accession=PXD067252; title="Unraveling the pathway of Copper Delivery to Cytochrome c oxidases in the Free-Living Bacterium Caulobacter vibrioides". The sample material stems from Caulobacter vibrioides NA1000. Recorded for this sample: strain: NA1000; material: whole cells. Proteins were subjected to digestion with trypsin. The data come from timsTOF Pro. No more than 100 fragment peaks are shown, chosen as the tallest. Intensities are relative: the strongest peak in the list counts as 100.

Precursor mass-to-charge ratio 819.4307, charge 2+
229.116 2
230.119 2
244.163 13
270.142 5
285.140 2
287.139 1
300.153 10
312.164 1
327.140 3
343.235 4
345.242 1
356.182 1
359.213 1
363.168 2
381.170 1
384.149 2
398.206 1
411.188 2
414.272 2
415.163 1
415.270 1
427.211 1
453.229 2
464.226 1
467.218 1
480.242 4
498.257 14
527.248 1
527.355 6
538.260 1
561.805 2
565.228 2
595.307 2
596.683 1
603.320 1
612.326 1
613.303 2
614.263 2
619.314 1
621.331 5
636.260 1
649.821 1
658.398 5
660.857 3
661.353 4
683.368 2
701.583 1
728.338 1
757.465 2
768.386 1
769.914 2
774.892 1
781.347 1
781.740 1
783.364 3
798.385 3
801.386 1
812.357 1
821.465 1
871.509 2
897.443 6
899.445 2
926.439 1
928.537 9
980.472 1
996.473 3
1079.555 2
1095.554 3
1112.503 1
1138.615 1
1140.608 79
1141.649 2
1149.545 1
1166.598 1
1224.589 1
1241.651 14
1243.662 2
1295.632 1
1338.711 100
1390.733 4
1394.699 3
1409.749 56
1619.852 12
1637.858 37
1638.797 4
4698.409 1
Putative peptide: VEAPTPDGNVMLAVPK
Conf.: 99%
PTMs: none; Molecular formula: C72H120N18O23S; Calculated mass: 1636.8494 Da; Mass error: -1.6 ppm; Stretches of unproven order: V1-E2, P15-K16
Marked peaks:
229.12,b(2)
244.16,y(2)
300.15,b(3)
343.24,y(3)
384.15,internal PDGN
411.19,internal PTPD
414.27,y(4)
480.24,b(5)-H2O
498.26,b(5)
527.36,y(5)
561.81,y(11)-H2O²⁺
595.31,b(6)
612.33,y(12)-H2O²⁺
614.26,internal PDGNVM
621.33,y(12)²⁺
658.40,y(6)
660.86,y(13)-H2O²⁺
661.35,y(13)-NH3²⁺
757.47,y(7)
871.51,y(8)
928.54,y(9)
980.47,b(10)
1140.61,y(11)
1224.59,b(12)
1241.65,y(12)
1295.63,b(13)
1338.71,y(13)
1394.70,b(14)
1409.75,y(14)
1637.86,parent